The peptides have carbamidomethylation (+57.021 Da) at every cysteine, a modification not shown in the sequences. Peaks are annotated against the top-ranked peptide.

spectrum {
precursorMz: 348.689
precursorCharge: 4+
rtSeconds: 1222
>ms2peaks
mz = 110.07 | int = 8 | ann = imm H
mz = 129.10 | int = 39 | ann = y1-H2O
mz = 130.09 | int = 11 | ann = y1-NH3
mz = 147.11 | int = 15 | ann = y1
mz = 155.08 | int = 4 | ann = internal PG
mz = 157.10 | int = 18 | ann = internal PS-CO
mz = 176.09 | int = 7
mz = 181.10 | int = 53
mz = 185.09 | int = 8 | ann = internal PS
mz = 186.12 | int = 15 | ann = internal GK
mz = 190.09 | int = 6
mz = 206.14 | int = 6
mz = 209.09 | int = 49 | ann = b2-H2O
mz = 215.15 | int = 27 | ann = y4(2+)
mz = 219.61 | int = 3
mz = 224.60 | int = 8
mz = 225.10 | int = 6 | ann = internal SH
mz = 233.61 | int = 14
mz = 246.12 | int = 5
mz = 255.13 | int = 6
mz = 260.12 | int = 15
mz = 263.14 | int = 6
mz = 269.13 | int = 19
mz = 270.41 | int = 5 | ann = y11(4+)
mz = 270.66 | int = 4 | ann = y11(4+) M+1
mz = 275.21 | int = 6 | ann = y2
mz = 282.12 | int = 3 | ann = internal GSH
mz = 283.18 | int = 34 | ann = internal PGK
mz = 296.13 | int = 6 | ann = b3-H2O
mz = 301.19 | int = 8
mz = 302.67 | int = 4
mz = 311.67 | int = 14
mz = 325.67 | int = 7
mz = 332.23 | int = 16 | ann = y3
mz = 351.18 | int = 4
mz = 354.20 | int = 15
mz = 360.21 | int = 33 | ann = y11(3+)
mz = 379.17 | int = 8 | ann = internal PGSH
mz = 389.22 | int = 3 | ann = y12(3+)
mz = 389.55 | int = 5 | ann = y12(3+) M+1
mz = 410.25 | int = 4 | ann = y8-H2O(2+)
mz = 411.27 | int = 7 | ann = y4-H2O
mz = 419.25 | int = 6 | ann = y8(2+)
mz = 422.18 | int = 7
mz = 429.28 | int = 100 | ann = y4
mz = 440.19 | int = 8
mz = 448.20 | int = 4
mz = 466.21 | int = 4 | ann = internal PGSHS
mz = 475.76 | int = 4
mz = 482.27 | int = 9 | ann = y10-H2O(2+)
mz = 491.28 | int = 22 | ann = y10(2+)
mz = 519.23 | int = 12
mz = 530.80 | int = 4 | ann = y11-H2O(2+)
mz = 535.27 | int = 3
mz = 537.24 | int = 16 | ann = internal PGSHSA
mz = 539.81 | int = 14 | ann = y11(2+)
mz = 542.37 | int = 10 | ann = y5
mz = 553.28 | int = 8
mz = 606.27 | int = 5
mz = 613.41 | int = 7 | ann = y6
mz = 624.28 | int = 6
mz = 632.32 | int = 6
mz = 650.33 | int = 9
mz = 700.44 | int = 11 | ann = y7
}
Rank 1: EPSPGSHSALPGKK (99%)
Elemental formula: C60H98N18O20 | Share of listed intensity explained: 67% | Protein's organism: Homo sapiens | Observed mass: 1390.727 Da | Residues the ladder does not order: E1-P2, G5-S6

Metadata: The specimen is from Homo sapiens. Enzyme used for proteolysis: trypsin. Note that fragmentation was by HCD.